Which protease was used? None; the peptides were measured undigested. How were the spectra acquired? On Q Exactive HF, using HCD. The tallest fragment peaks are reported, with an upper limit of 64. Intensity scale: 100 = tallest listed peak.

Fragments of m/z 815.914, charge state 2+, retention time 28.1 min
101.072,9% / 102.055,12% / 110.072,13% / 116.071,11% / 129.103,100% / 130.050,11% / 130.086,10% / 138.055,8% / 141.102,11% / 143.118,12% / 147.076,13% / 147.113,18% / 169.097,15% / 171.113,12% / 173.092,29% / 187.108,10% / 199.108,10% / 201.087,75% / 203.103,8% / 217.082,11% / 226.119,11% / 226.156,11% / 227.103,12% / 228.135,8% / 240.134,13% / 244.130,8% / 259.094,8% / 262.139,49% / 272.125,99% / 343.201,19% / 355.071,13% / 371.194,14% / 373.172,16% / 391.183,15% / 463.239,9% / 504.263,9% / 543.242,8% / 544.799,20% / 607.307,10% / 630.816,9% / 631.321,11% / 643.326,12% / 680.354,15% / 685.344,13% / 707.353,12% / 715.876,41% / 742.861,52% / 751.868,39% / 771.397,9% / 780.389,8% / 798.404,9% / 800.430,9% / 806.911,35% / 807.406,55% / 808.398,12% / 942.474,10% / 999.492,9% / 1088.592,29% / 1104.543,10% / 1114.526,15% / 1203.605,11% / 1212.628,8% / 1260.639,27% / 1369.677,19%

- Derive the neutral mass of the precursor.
  Evaluating 2 × (m/z − 1.00728) gives 1629.813 Da.

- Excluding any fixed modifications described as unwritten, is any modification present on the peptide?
  None to report.

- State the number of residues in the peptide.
  It contains 14 residues.

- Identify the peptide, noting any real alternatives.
  AEAVGDWRKNIEDK (0.99)

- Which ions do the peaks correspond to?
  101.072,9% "?" / 102.055,12% "E immonium" / 110.072,13% "?" / 116.071,11% "?" / 129.103,100% "y1-H2O" / 130.050,11% "?" / 130.086,10% "y1-NH3" / 138.055,8% "?" / 141.102,11% "?" / 143.118,12% "AV-CO internal" / 147.076,13% "?" / 147.113,18% "y1" / 169.097,15% "?" / 171.113,12% "AV internal" / 173.092,29% "a2" / 187.108,10% "?" / 199.108,10% "?" / 201.087,75% "b2" / 203.103,8% "?" / 217.082,11% "?" / 226.119,11% "?" / 226.156,11% "?" / 227.103,12% "?" / 228.135,8% "NI internal" / 240.134,13% "?" / 244.130,8% "a3" / 259.094,8% "?" / 262.139,49% "y2" / 272.125,99% "b3" / 343.201,19% "?" / 355.071,13% "?" / 371.194,14% "b4" / 373.172,16% "y3-H2O" / 391.183,15% "y3" / 463.239,9% "?" / 504.263,9% "y4" / 543.242,8% "b6" / 544.799,20% "y8^2" / 607.307,10% "?" / 630.816,9% "y10^2" / 631.321,11% "y10^2 isotope" / 643.326,12% "?" / 680.354,15% "y11^2" / 685.344,13% "b12^2" / 707.353,12% "y12-NH3^2" / 715.876,41% "y12^2" / 742.861,52% "b13^2" / 751.868,39% "?" / 771.397,9% "y13-H2O^2" / 780.389,8% "y13^2" / 798.404,9% "?" / 800.430,9% "?" / 806.911,35% "precursor-H2O^2" / 807.406,55% "precursor-NH3^2" / 808.398,12% "?" / 942.474,10% "?" / 999.492,9% "?" / 1088.592,29% "y8" / 1104.543,10% "?" / 1114.526,15% "?" / 1203.605,11% "y9" / 1212.628,8% "?" / 1260.639,27% "y10" / 1369.677,19% "b12"

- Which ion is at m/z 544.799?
  The ion observed at m/z 544.799 is y8^2. It represents the last 8 residues (WRKNIEDK), charge 2+.

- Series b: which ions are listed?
  b2, b3, b4, b6, b12 and b13.

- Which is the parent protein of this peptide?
  Troponin I (B9VJM2), residues 148 to 161.